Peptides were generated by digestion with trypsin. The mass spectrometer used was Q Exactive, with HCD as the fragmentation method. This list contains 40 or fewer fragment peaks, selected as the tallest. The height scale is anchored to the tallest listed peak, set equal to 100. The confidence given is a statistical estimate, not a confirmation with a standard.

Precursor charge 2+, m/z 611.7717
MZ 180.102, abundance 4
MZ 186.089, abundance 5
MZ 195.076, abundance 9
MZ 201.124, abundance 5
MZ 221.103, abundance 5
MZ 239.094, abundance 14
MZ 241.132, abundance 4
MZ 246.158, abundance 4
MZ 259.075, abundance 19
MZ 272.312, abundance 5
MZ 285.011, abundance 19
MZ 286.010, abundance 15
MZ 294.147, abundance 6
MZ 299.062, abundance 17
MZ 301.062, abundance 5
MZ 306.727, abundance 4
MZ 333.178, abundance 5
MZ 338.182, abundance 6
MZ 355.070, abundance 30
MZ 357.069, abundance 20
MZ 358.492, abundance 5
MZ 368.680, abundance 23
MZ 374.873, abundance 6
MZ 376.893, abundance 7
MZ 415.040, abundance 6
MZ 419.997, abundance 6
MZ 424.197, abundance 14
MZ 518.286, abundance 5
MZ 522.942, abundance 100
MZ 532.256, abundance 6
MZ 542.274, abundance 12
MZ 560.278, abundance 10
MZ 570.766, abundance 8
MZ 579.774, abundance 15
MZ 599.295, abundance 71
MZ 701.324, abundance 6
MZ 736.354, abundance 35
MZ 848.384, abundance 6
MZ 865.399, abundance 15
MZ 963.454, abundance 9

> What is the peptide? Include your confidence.
(pyro)-QM(ox)VEHGGFYR
ID confidence: secure
Other possibilities: none found

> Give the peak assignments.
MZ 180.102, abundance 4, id unknown
MZ 186.089, abundance 5, id unknown
MZ 195.076, abundance 9, id b2-CH4SO
MZ 201.124, abundance 5, id unknown
MZ 221.103, abundance 5, id unknown
MZ 239.094, abundance 14, id unknown
MZ 241.132, abundance 4, id unknown
MZ 246.158, abundance 4, id unknown
MZ 259.075, abundance 19, id b2
MZ 272.312, abundance 5, id unknown
MZ 285.011, abundance 19, id unknown
MZ 286.010, abundance 15, id unknown
MZ 294.147, abundance 6, id b3-CH4SO
MZ 299.062, abundance 17, id unknown
MZ 301.062, abundance 5, id unknown
MZ 306.727, abundance 4, id unknown
MZ 333.178, abundance 5, id unknown
MZ 338.182, abundance 6, id y2
MZ 355.070, abundance 30, id unknown
MZ 357.069, abundance 20, id unknown
MZ 358.492, abundance 5, id unknown
MZ 368.680, abundance 23, id y6++
MZ 374.873, abundance 6, id unknown
MZ 376.893, abundance 7, id unknown
MZ 415.040, abundance 6, id unknown
MZ 419.997, abundance 6, id unknown
MZ 424.197, abundance 14, id y7-H2O++
MZ 518.286, abundance 5, id unknown
MZ 522.942, abundance 100, id unknown
MZ 532.256, abundance 6, id unknown
MZ 542.274, abundance 12, id y4
MZ 560.278, abundance 10, id unknown
MZ 570.766, abundance 8, id unknown
MZ 579.774, abundance 15, id p-CH4SO++
MZ 599.295, abundance 71, id y5
MZ 701.324, abundance 6, id unknown
MZ 736.354, abundance 35, id y6
MZ 848.384, abundance 6, id unknown
MZ 865.399, abundance 15, id y7
MZ 963.454, abundance 9, id unknown

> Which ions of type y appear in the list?
y2, y4, y5, y6 and y7.